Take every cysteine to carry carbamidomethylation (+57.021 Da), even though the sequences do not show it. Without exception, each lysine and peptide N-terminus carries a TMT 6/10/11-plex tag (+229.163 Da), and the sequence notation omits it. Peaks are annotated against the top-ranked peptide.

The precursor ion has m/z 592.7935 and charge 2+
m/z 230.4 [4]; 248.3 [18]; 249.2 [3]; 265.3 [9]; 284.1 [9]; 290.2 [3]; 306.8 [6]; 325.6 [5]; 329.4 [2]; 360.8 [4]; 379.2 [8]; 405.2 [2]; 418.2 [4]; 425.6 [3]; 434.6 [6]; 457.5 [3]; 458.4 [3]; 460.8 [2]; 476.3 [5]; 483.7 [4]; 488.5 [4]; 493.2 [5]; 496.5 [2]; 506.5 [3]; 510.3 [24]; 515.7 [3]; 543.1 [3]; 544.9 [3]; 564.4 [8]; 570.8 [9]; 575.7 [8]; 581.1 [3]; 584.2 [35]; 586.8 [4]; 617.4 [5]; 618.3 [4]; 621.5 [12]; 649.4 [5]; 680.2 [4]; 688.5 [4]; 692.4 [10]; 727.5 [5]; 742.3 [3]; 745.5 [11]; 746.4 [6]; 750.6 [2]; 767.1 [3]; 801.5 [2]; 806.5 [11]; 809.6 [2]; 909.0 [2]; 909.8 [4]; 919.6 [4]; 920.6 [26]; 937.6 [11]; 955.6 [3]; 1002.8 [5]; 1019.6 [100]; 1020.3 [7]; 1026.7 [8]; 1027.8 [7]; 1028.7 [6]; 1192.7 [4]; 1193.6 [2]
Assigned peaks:
265.3	y2
379.2	y3
564.4	y5
727.5	y6
458.4	b2
621.5	b3
692.4	b4
806.5	b5
920.6	b6
1019.6	b7
248.3	y2-NH3
476.3	y4-NH3
584.2	precursor-H2O^2
Putative peptide: DLYANNVM(ox)
ID confidence: confident, 99%
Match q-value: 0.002
Taxon: Mus musculus
Precursor neutral mass: 1183.572 Da
Cleavage: one end was not made by the enzyme

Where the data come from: The sample under study is from Mus musculus. Sample details: strain: Diversity Outbred; material: heart; mixed in run: 10 mice of ages 6, 12 and 18 months, both sexes. Protein cleavage by trypsin. Spectra were acquired by CID fragmentation; the instrument was Orbitrap Fusion. Low-resolution MS/MS; allow 0.5 m/z on fragment masses.